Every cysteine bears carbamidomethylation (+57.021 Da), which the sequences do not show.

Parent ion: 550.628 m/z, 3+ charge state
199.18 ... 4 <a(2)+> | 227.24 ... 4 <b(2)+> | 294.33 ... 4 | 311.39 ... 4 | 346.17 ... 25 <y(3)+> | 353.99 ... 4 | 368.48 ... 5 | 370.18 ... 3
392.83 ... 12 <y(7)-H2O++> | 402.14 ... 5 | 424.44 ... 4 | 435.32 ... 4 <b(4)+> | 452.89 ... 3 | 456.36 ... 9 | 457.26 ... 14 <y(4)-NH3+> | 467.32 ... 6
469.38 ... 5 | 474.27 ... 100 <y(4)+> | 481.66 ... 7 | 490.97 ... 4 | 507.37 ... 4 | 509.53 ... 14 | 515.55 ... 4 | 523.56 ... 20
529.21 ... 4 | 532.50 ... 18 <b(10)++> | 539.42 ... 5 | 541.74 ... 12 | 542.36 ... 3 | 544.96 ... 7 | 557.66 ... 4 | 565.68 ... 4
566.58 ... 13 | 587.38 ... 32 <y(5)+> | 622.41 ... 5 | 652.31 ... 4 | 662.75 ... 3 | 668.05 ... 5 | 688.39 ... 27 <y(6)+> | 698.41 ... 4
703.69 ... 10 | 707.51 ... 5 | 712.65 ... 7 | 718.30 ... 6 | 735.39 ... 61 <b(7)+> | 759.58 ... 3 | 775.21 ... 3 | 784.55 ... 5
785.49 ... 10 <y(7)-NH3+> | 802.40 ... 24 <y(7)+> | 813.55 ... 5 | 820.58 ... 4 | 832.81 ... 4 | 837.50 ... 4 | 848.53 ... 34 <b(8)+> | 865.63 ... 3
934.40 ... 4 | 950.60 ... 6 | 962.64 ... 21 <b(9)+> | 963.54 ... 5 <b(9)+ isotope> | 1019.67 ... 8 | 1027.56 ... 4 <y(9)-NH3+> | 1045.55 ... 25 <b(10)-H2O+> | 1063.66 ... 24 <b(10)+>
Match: LLAHNGEINTIQGNR
ID confidence: 99%
Calculated monoisotopic mass: 1648.8645 Da
Intensity explained: 63%
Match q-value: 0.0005
Neutral mass: 1648.862 Da
Order taken from the database: A3-H4, N5-E7, G13-R15

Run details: Conditions of this sample: run type: fraction series; organism: Candidatus Nanohaloarchaeum antarcticus with Halorubrum lacusprofundi (enrichment co-culture); material: cells (whole cell protein extract); extract: SDS-PAGE gel slice, in-gel trypsin digest; fraction: gel slice 175-315 kDa. Digested with trypsin. Data were collected on Orbitrap Fusion Lumos. The fragment scans are low resolution (about ±0.5 m/z).